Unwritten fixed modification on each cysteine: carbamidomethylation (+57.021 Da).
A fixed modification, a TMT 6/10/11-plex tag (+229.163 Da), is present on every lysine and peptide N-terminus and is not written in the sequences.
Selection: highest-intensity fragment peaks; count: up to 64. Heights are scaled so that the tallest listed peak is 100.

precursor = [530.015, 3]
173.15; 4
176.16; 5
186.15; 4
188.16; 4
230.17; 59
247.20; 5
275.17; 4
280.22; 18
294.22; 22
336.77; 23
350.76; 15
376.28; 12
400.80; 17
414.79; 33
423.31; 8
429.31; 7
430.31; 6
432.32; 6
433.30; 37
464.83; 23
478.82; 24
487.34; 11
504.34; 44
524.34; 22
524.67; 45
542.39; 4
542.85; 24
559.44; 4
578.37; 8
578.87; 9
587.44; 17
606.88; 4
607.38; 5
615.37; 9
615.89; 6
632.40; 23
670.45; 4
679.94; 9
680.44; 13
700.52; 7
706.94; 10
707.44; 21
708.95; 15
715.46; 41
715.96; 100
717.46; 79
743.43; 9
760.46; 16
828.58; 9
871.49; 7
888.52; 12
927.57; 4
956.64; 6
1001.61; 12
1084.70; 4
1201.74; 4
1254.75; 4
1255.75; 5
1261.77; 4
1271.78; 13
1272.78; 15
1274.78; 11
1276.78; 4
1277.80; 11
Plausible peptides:
  KIQQQAGK: 99%
PTMs: only the fixed ones | Chemical formula: C62[13C]12H129N16[15N]3O18 | Theoretical neutral mass: 1587.0077 Da | Bond coverage: 7 of 7 | Protein's organism: Desulfitobacterium hafniense | Neutral mass: 1587.023 Da | Order taken from the database: none
Matched peaks:
376.28  y(1)
433.30  y(2)
504.34  y(3)
632.40  y(4)
760.46  y(5)
888.52  y(6)
1001.61  y(7)
587.44  b(1)
294.22  b(1)++
700.52  b(2)
350.76  b(2)++
828.58  b(3)
414.79  b(3)++
956.64  b(4)
478.82  b(4)++
1084.70  b(5)
542.85  b(5)++
578.37  b(6)++
606.88  b(7)++
615.37  y(4)-NH3
743.43  y(5)-NH3
871.49  y(6)-NH3
559.44  a(1)
524.34  parent-NH3+++
230.17  intact tag
578.87  b(6)++ 13C
607.38  b(7)++ 13C

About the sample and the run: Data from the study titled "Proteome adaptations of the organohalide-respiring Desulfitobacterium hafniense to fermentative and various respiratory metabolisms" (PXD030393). The sample material stems from Desulfitobacterium hafniense DCB-2. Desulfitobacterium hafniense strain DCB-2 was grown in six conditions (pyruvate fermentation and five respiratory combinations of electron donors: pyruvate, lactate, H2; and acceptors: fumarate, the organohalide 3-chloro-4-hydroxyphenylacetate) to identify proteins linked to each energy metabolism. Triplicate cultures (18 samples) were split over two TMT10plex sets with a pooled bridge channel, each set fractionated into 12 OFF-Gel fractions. Sample details: strain: DCB-2; material: cells; extract: OFF-Gel peptide fraction; fraction: 12. Enzyme: trypsin. The instrument was Orbitrap Fusion Lumos, and the fragmentation method was HCD.